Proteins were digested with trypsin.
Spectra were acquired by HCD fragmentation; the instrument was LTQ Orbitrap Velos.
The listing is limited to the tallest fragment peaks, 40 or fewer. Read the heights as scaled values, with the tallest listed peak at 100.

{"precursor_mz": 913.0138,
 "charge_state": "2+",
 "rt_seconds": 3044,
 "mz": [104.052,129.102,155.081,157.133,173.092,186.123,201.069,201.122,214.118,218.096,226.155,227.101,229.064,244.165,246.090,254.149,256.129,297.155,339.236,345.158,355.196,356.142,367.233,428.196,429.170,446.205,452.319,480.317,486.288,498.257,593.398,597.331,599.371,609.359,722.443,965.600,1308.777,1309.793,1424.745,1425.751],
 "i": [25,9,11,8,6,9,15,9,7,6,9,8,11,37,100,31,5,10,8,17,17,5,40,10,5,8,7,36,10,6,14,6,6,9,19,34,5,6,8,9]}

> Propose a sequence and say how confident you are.
1) MNVTATELPGVLIIEPK: secure

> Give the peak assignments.
244.165 = y2 | 486.288 = y4 | 599.371 = y5 | 965.600 = y9 | 1308.777 = y12 | 246.090 = b2 | 345.158 = b3 | 446.205 = b4 | 129.102 = y1-H2O | 226.155 = y2-H2O | 355.196 = y3-H2O | 229.064 = b2-NH3 | 428.196 = b4-H2O | 218.096 = a2 | 155.081 = internal PG | 173.092 = internal TA | 186.123 = internal NV-CO | 201.122 = internal VT | 214.118 = internal NV | 227.101 = internal EP | 254.149 = internal PGV | 367.233 = internal LPGV | 480.317 = internal PGVLI | 593.398 = internal PGVLII | 104.052 = imm. M